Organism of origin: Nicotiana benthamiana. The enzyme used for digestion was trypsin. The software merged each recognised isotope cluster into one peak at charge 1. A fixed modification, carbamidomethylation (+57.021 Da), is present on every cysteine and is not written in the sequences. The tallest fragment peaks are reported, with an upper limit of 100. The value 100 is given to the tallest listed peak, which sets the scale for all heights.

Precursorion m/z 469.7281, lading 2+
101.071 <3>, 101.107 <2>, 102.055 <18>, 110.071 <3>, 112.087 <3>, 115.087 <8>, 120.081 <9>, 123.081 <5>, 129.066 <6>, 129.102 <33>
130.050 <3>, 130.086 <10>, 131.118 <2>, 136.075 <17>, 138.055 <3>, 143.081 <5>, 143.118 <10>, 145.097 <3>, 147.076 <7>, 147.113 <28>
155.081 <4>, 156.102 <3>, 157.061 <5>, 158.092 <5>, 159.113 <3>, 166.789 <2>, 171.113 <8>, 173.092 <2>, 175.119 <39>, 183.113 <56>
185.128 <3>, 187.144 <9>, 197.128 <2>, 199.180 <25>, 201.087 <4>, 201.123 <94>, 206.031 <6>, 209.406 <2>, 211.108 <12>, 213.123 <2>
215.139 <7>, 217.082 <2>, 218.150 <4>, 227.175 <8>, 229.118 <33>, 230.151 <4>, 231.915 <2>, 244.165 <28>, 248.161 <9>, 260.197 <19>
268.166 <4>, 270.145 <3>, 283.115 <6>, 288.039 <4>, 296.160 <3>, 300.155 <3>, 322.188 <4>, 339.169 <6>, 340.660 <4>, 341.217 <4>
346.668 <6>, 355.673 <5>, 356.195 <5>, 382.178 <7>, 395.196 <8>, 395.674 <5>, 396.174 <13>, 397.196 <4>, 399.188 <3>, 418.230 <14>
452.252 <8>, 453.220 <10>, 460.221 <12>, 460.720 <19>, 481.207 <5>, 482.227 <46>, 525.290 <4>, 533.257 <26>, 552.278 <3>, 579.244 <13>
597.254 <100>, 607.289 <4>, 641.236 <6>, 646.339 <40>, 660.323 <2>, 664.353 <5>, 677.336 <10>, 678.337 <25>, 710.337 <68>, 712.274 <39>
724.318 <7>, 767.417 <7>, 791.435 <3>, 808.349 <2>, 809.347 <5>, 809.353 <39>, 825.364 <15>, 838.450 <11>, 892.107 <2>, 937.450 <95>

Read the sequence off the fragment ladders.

The precursor sits at m/z 469.7281 with charge 2+, so the neutral mass is 937.442 Da.

y ions, from the C-terminus, starting at water plus a proton (19.018):
y1 147.113: +128.095 = K
y2 248.161: +101.048 = T
y3 395.196: +147.035 = M(+15.99)
y4 482.227: +87.031 = S
y5 597.254: +115.027 = D
y6 710.337: +113.083 = L/I
MH+ - last y ion: 228.11 = a gap that could be D + L/I, or E + V, or M + P

Combined: <gap 228.11>LDSM(+15.99)TK. These steps give only the mass of each gap. I and L are not distinguished.

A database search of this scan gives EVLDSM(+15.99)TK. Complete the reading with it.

EV accounts for the 228.11 gap (calc. 228.111).
The whole peptide comes to 937.443 Da, against 937.442 measured.

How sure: very high, 99%
Labelled peaks:
597.254: y5
201.123: a2
710.337: y6
482.227: y4
646.339: y6-64
229.118: b2
129.102: y1-18
147.113: y1
533.257: y5-64
460.720: p-18^2+
102.055: a1
418.230: y4-64
579.244: y5-18
211.108: b2-18
130.086: y1-17
248.161: y2
395.196: y3
346.668: y6-18^2+
355.673: y6^2+
230.151: y2-18
101.107: imm K